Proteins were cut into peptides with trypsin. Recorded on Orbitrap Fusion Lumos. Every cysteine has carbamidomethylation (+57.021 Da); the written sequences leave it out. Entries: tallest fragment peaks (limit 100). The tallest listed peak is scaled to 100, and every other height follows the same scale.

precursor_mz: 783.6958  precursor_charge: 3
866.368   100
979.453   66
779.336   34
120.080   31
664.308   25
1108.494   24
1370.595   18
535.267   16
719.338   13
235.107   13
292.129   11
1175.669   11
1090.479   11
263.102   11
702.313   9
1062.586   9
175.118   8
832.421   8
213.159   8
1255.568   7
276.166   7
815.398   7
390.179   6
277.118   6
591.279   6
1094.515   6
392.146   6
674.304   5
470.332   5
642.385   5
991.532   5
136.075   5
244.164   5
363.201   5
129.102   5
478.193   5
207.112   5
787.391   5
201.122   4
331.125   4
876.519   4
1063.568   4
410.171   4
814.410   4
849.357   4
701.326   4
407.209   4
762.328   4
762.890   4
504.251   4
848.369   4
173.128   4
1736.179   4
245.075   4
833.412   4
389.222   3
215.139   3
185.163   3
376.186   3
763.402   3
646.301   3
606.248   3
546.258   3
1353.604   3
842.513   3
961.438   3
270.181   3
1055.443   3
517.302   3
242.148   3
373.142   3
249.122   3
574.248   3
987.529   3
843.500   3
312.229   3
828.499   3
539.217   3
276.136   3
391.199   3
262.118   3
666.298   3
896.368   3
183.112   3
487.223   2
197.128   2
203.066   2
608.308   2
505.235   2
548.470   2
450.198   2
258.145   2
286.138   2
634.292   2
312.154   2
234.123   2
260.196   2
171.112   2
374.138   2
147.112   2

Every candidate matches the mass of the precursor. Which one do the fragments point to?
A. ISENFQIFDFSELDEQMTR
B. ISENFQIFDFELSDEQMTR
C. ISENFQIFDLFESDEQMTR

Best fit: B
Matching b and y ions: 14 for A, 16 for B and 14 for C.

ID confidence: very strong, 99%
Fragment assignments:
120.080 Imm-F
173.128 a2
175.118 y1
183.112 b2-H2O
201.122 b2
203.066 internal SD
234.123 internal NF-CO
235.107 internal FD-CO
242.148 internal QI
245.075 internal DE
249.122 internal FE-CO
262.118 internal NF
263.102 internal FD
276.136 internal FQ
276.166 y2
277.118 internal FE
312.154 b3-H2O
331.125 internal SEN
374.138 internal DFE-H2O
376.186 internal IFD
389.222 internal FQI
390.179 y3-NH3
392.146 internal DFE
407.209 y3
410.171 internal FDF
478.193 internal SENF
535.267 y4
539.217 internal FDFE
574.248 b5-NH3
591.279 b5
646.301 y5-H2O
664.308 y5
701.326 b6-H2O
702.313 b6-NH3
719.338 b6
779.336 y6
814.410 b7-H2O
815.398 b7-NH3
832.421 b7
866.368 y7
961.438 y8-H2O
979.453 y8
1090.479 y9-H2O
1094.515 b9
1108.494 y9
1255.568 y10
1353.604 b11-NH3
1370.595 y11